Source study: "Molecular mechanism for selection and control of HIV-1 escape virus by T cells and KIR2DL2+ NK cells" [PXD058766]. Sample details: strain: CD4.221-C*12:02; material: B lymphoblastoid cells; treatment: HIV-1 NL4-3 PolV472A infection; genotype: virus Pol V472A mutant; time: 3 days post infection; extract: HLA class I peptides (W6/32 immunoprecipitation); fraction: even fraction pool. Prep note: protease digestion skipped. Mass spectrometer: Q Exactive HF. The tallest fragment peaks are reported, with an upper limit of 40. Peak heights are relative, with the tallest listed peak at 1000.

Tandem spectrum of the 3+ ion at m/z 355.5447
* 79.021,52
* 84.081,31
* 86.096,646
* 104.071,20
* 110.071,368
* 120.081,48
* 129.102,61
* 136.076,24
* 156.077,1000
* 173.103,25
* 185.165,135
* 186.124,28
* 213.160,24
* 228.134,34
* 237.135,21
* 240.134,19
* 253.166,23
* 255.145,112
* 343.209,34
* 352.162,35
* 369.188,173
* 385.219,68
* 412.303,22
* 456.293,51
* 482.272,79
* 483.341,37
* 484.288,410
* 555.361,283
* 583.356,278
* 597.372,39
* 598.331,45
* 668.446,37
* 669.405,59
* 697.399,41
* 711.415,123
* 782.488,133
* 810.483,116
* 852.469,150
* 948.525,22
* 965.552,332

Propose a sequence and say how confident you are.
VIRDVINVH
Probability correct: 99%

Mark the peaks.
Imm-L/I at 86.096; Imm-H at 110.071; y1 at 156.077; a2 at 185.165; b2 at 213.160; int IN at 228.134; y2-H2O at 237.135; y2 at 255.145; y3-NH3 at 352.162; y3 at 369.188; int IRD at 385.219; a4 at 456.293; y4 at 482.272; b4 at 484.288; a5 at 555.361; b5 at 583.356; a7 at 782.488; b7 at 810.483; y7 at 852.469; y8-NH3 at 948.525; y8 at 965.552